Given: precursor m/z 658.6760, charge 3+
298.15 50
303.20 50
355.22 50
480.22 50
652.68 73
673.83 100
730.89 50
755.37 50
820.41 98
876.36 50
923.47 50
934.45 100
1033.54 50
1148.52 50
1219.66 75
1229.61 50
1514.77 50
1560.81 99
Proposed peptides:
  QWVTLVVDVNEC[+57.0215]LDRK (strong, 90%)
Modified residues: carbamidomethylation on C12
Chemical formula: C86H140N24O27S
Calculated monoisotopic mass: 1973.0040 Da
Matched intensity: 54%
Backbone bonds with an ion: 6 of 15
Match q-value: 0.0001
Protein match: Ras GTPase-activating-like protein IQGAP2 (Iqgap2, Q3UQ44)
Species: Mus musculus
Precursor neutral mass: 1973.006 Da
Labelled peaks: precursor-H2O+++ 652.68, y11++ 673.83, y6+ 820.41, y15++ 923.47, y7+ 934.45, y9+ 1148.52, y10-H2O+ 1229.61, y13+ 1560.81

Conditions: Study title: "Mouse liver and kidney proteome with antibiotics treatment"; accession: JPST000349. Sample organism: Mus musculus. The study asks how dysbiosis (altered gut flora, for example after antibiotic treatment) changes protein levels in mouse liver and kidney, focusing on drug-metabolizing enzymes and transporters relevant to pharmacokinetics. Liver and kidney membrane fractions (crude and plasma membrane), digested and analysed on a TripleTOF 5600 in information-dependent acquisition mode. Sample details: material: liver. Peptides were generated by digestion with trypsin. Data acquired on TripleTOF 5600.